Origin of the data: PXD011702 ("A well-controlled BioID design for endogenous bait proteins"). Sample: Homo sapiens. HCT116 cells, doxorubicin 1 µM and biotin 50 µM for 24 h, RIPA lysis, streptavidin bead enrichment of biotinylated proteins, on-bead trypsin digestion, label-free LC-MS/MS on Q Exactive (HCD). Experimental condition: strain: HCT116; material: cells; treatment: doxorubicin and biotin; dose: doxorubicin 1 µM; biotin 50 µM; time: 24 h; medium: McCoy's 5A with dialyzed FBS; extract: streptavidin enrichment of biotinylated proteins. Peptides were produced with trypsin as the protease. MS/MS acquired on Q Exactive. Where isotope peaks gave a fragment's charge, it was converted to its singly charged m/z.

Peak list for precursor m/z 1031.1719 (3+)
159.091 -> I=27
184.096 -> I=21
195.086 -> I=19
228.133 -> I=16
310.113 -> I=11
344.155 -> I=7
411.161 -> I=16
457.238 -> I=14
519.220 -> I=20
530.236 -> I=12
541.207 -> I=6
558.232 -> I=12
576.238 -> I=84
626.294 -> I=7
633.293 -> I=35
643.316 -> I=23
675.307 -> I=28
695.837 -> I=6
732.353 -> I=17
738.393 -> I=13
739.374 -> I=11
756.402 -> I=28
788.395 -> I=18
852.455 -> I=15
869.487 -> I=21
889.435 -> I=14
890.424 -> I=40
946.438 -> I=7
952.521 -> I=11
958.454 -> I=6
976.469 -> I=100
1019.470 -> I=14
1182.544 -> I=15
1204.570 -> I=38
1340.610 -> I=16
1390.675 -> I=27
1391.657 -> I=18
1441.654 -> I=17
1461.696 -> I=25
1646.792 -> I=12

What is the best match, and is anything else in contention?
INTQWLLTSGTTEANAWK(+100.02)STLVGHDTF
Certainty: very likely, 90%

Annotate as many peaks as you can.
159.091  Imm-W
195.086  int GH
228.133  b2
310.113  int GHD
344.155  int NTQ
411.161  int GHDT
457.238  b4
519.220  y4
530.236  int NTQW
558.232  y5-H2O
576.238  y5
626.294  b5-NH3
643.316  b5
675.307  y6
695.837  y11^2
738.393  b6-H2O
739.374  b6-NH3
756.402  b6
788.395  y7
852.455  b7-NH3
869.487  b7
889.435  y8
952.521  b8-H2O
958.454  y9-H2O
976.469  y9
1204.570  y10
1390.675  y11
1461.696  y12
1646.792  y14

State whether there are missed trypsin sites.
Missed cleavages: none.

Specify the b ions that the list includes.
b2, b4, b5, b6 and b7.

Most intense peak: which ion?
Ion y9 is the peak at m/z 976.469: the last 9 residues (STLVGHDTF), charge 1+.